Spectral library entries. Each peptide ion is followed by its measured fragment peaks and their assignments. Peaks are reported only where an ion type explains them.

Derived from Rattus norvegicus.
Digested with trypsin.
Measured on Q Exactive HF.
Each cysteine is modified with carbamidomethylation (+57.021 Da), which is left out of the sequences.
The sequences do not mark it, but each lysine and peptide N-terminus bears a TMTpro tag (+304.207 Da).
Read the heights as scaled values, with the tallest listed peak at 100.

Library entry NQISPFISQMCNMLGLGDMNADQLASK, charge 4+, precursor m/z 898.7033
120.081		4 immonium F
186.087		3 internal-NA
216.098		6 internal-SQ
217.133		8 internal-PF-CO
244.093		5 internal-DQ
245.128		8 internal-PF
246.091		4 internal-NM
275.081		6 internal-CN
305.214		4 cleaved tag
332.161		3 internal-SPF
358.212		5 internal-PFI
406.121		11 internal-MCN
419.257		5 b1
445.245		4 internal-ISPF
451.320		32 y1
537.161		4 internal-MCNM
538.352		71 y2
547.316		20 b2
573.303		4 internal-PFISQ
591.379		4 y3-H2O
609.389		88 y3
632.405		5 a3
660.401		45 b3
719.437		3 a4
722.474		29 y4
729.422		23 b4-H2O
747.432		100 b4
826.474		7 b5-H2O
833.506		6 y5-NH3
844.485		4 b5
850.532		9 y5
963.559		7 a6
965.560		12 y6
991.553		56 b6
1036.596		6 y7
1076.644		8 a7
1104.638		57 b7
1150.639		5 y8
1173.658		8 b8-H2O
1191.670		16 b8
1301.718		8 b9-H2O
1319.729		10 b9
1432.751		3 b10-H2O
1450.769		22 b10
1453.729		4 y11
1623.834		4 y13
1838.863		5 b13-NH3
1855.881		34 b13
Probability: 99%

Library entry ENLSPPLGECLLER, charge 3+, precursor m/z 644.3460
175.119		12 y1
183.149		12 internal-PL-CO
211.144		4 internal-PL
305.214		12 cleaved tag
406.262		5 a1
434.257		45 b1
548.300		51 b2
633.389		14 a3
661.384		32 b3
690.361		11 y5
720.422		10 a4
730.406		25 b4-H2O
748.415		43 b4
819.402		6 y6
876.424		52 y7
989.508		33 y8
1086.561		100 y9
1183.614		85 y10
Probability: 99%

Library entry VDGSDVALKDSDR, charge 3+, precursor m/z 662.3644
158.092		3 y1-NH3
175.119		32 y1
305.214		8 cleaved tag
376.288		3 a1
377.178		26 y3
404.283		7 b1
492.205		4 y4
519.310		13 b2
778.390		26 b5
924.508		3 y5
948.495		8 b7
1037.590		3 y6
1108.630		7 y7
1207.697		26 y8
1448.774		6 y11-H2O
1466.777		28 y11
1581.804		15 y12
1608.910		11 b10
1985.081		100 prec
Probability: 99%